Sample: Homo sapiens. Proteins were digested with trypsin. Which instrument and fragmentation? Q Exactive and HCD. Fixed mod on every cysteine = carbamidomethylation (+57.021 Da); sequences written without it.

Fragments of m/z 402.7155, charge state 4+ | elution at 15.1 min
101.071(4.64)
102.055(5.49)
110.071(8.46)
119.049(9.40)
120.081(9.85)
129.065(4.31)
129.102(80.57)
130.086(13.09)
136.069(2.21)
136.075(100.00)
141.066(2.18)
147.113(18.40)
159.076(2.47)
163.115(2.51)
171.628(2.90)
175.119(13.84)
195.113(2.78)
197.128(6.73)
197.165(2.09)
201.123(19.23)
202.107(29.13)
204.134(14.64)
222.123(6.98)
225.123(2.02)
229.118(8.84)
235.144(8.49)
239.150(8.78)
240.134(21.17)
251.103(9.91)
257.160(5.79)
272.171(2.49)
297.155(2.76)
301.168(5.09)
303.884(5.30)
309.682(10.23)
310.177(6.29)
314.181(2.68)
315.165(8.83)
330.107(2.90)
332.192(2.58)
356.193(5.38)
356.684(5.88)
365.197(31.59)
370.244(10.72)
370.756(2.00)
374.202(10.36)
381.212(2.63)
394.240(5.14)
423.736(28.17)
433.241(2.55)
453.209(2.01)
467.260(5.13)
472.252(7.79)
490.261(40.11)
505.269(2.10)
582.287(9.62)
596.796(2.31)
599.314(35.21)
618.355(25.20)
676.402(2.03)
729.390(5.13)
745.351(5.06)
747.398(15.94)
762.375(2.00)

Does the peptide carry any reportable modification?
Negative.

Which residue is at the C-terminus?
Lysine (K).

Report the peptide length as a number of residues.
Number of residues: 14.

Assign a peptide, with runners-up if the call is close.
KQINDYVEKGTQGK
ID confidence: 99%

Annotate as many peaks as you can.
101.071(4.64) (imm(Q))
102.055(5.49) (imm(E))
110.071(8.46) (unassigned)
119.049(9.40) (unassigned)
120.081(9.85) (b2-H2O^2)
129.065(4.31) (unassigned)
129.102(80.57) (y1-H2O)
130.086(13.09) (y1-NH3)
136.069(2.21) (unassigned)
136.075(100.00) (imm(Y))
141.066(2.18) (int. GT-H2O)
147.113(18.40) (y1)
159.076(2.47) (int. GT)
163.115(2.51) (unassigned)
171.628(2.90) (unassigned)
175.119(13.84) (unassigned)
195.113(2.78) (unassigned)
197.128(6.73) (unassigned)
197.165(2.09) (unassigned)
201.123(19.23) (int. VE-CO)
202.107(29.13) (unassigned)
204.134(14.64) (y2)
222.123(6.98) (unassigned)
225.123(2.02) (unassigned)
229.118(8.84) (int. VE)
235.144(8.49) (unassigned)
239.150(8.78) (b2-H2O)
240.134(21.17) (b2-NH3)
251.103(9.91) (unassigned)
257.160(5.79) (b2)
272.171(2.49) (unassigned)
297.155(2.76) (unassigned)
301.168(5.09) (y6-NH3^2)
303.884(5.30) (unassigned)
309.682(10.23) (y6^2)
310.177(6.29) (unassigned)
314.181(2.68) (y3-H2O)
315.165(8.83) (y3-NH3)
330.107(2.90) (unassigned)
332.192(2.58) (y3)
356.193(5.38) (int. QIN)
356.684(5.88) (unassigned)
365.197(31.59) (y7-H2O^2)
370.244(10.72) (b3)
370.756(2.00) (unassigned)
374.202(10.36) (y7^2)
381.212(2.63) (unassigned)
394.240(5.14) (unassigned)
423.736(28.17) (y8^2)
433.241(2.55) (y4)
453.209(2.01) (unassigned)
467.260(5.13) (b4-NH3)
472.252(7.79) (y5-H2O)
490.261(40.11) (y5)
505.269(2.10) (y9^2)
582.287(9.62) (b5-NH3)
596.796(2.31) (unassigned)
599.314(35.21) (b5)
618.355(25.20) (y6)
676.402(2.03) (unassigned)
729.390(5.13) (y7-H2O)
745.351(5.06) (b6-NH3)
747.398(15.94) (y7)
762.375(2.00) (b6)

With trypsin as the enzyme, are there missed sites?
n = 2; after K1 and K9.

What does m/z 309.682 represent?
Assignment for m/z 309.682: y6^2, i.e. the last 6 residues (KGTQGK), charge 2+.

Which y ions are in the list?
y1, y2, y3, y4, y5, y6, y7, y8 and y9.